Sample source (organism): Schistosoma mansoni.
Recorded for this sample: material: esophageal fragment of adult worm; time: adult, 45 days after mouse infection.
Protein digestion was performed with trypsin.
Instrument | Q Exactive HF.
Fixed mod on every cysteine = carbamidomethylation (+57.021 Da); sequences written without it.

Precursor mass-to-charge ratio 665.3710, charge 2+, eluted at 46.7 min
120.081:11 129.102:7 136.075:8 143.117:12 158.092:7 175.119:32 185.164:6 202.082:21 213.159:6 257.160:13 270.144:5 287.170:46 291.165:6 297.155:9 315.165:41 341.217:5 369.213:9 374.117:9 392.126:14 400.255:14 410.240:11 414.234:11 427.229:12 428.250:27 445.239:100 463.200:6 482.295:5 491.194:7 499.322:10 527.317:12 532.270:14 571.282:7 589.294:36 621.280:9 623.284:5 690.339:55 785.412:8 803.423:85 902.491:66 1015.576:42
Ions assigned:
mz,ion
291.165,y3
445.239,y5
532.270,y6
589.294,y7
690.339,y8
803.423,y9
902.491,y10
1015.576,y11
202.082,b3
315.165,b4
428.250,b5
527.317,b6
129.102,y1-H2O
427.229,y5-H2O
571.282,y7-H2O
785.412,y9-H2O
297.155,b4-H2O
410.240,b5-H2O
287.170,a4
400.255,a5
499.322,a6
185.164,internal LV-CO
213.159,internal LV
341.217,internal GGIL
Matches:
  SGGILVITGSPGSGK 99%
PTMs: none
Calculated monoisotopic mass: 1328.7300 Da
Mass error: -1.9 ppm
Intensity explained: 80%
Measured neutral mass: 1328.727 Da